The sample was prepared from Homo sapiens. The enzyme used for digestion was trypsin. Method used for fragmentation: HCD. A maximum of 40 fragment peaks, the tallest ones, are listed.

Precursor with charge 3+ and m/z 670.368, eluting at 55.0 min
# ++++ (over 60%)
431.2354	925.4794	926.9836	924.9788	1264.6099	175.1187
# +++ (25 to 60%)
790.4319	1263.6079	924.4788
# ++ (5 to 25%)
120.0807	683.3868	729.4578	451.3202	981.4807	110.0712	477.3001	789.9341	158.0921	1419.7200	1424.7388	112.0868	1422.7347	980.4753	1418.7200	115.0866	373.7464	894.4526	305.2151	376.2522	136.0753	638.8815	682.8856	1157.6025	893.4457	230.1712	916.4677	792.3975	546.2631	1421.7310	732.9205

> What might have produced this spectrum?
{"[TMTpro]-ATIRPWSTFVDQQR": "confident"}

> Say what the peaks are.
112.0868 [immonium R-NH3]; 120.0807 [immonium F]; 158.0921 [y1-NH3]; 175.1187 [y1]; 305.2151 [cleaved tag]; 373.7464 [b4^2+]; 376.2522 [b1]; 431.2354 [y3]; 477.3001 [b2]; 546.2631 [y4]; 682.8856 [b9^2+]; 729.4578 [b4-NH3]; 789.9341 [b11^2+]; 792.3975 [y6]; 893.4457 [y7]; 894.4526 [y7 iso1]; 980.4753 [y8]; 981.4807 [y8 iso1]; 1263.6079 [y10]; 1419.7200 [y11]

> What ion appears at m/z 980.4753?
m/z 980.4753 is assigned as y8, that is, the last 8 residues (STFVDQQR), charge 1+.